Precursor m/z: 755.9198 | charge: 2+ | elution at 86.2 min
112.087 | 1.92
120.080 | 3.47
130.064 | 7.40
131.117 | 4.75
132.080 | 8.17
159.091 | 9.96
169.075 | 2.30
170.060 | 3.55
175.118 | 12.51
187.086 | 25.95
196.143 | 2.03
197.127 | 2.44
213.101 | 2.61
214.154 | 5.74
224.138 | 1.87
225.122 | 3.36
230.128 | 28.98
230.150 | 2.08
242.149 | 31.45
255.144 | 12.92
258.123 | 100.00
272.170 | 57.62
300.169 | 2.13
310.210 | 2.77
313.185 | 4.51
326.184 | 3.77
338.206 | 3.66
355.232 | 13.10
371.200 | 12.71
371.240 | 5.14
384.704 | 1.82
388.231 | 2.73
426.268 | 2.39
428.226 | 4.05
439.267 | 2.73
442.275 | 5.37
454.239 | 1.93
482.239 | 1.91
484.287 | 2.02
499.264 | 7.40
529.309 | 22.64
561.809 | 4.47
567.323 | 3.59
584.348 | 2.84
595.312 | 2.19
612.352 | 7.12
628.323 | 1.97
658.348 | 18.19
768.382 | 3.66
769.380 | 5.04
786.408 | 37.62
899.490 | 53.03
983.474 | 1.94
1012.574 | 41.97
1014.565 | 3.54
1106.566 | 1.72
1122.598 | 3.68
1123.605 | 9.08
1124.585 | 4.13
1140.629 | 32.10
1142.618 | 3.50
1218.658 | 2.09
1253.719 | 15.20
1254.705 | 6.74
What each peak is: y_1 at 175.118; y_2 at 272.170; y_3 at 371.240; y_4 at 442.275; y_5 at 529.309; y_6 at 658.348; y_7 at 786.408; y_8 at 899.490; y_9 at 1012.574; y_10 at 1140.629; y_11 at 1253.719; b_2 at 258.123; b_4 at 499.264; b_5 at 612.352; y_2-NH3 at 255.144; y_7-NH3 at 769.380; y_7-H2O²⁺ at 384.704; y_10-NH3 at 1123.605; y_10-H2O²⁺ at 561.809; b_4-NH3 at 482.239; b_10-H2O at 1122.598; a_2 at 230.128; a_5 at 584.348; int. VP at 197.127; int. IQ-CO at 214.154; int. IQ at 242.149; int. WI at 300.169; int. IQL at 355.232; int. WIQ at 428.226; immonium R-NH3 at 112.087; immonium W at 159.091
Sequences that fit:
1. AWIQLLQESAVPR 98%
Modified residues: none; Molecular formula: C69H111N19O19; Bonds covered: 11 of 12; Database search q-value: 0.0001; Protein match: Outer membrane lipoprotein BamD-like domain-containing protein (NITMOv2_2231, A0A0K2GDF4); Protein positions: 103-115; Organism: Nitrospira moscoviensis; Neutral mass: 1509.825 Da; Residues whose order the peaks leave open: A1-W2

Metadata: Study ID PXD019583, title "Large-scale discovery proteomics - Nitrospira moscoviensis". Taxon: Nitrospira moscoviensis. Experimental condition: run type: fraction series; strain: M-1; genome: NZ_CP011801.1; material: cells; medium: NOB mineral salts medium with nitrite; setting: membrane bioreactor, steady state; extract: soluble protein fraction, high pH reversed-phase fractionated; fraction: high pH fraction 7. Enzyme: trypsin. Instrument: Q Exactive.